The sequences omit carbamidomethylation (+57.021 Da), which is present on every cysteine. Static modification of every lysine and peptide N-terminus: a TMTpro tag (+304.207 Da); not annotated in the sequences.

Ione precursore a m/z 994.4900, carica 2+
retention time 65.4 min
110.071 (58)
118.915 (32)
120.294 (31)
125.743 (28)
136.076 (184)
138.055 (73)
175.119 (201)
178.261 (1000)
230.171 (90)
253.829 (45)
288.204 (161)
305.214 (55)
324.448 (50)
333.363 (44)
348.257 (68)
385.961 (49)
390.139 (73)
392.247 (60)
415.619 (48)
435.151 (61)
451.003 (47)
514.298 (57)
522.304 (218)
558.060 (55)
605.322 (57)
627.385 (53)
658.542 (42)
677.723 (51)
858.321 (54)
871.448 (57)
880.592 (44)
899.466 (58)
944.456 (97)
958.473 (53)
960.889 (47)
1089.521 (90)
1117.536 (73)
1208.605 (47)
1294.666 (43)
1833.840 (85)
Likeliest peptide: NGEFFMSPHDFVTR
Confidence in the match: strong
Modifications: only the fixed ones; Mass error: +3.6 ppm; Explained intensity: 25%; Bonds covered: 6 of 13; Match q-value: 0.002; Organism: Mus musculus; Residues the ladder does not order: N1-E3, P8-D10, F11-T13
Marked peaks:
175.119	y1
522.304	y4
871.448	y7
958.473	y8
1089.521	y9
605.322	b3
899.466	b5
1117.536	b7
110.071	Imm-H
305.214	whole tag

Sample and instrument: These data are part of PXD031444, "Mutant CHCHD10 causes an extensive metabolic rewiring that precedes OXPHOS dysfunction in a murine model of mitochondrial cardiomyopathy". Taxon: Mus musculus. Experimental condition: material: heart. Digestion was done with trypsin. Fragmentation: HCD; instrument: Orbitrap Fusion Lumos.